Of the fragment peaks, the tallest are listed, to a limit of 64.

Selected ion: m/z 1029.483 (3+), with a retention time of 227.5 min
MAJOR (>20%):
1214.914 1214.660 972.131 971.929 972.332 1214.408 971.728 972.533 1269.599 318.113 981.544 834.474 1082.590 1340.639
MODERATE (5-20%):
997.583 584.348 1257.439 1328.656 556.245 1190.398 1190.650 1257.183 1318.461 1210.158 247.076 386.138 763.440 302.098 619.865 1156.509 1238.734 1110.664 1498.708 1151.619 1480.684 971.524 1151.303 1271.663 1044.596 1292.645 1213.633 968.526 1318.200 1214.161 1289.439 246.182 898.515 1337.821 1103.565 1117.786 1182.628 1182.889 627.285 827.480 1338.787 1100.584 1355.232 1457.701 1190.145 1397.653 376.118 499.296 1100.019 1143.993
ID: C[Pyro-carbamidomethyl]LELGAASAHYIAGTMEDMTFAEQFIVK, probability 70%; or something else, probability 30%
Precursor neutral mass: 3085.427 Da
Matched peaks: 1269.60 (b12), 981.54 (y8), 834.47 (y7), 1082.59 (y9), 1340.64 (b13), 1328.66 (y11), 556.25 (b5), 386.14 (b3), 763.44 (y6), 1156.51 (b11), 1498.71 (b15), 1480.68 (b15-H2O), 1213.63 (y10), 246.18 (y2), 627.29 (b6), 1457.70 (y12), 1397.65 (b14), 376.12 (internal MED)

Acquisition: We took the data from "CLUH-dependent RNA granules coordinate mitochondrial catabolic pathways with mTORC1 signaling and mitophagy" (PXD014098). The biological material was derived from Mus musculus. Recorded for this sample: material: primary hepatocytes; genotype: liver-specific Cluh knockout. Digestion was done with trypsin. Instrument: Q Exactive; fragmentation: HCD.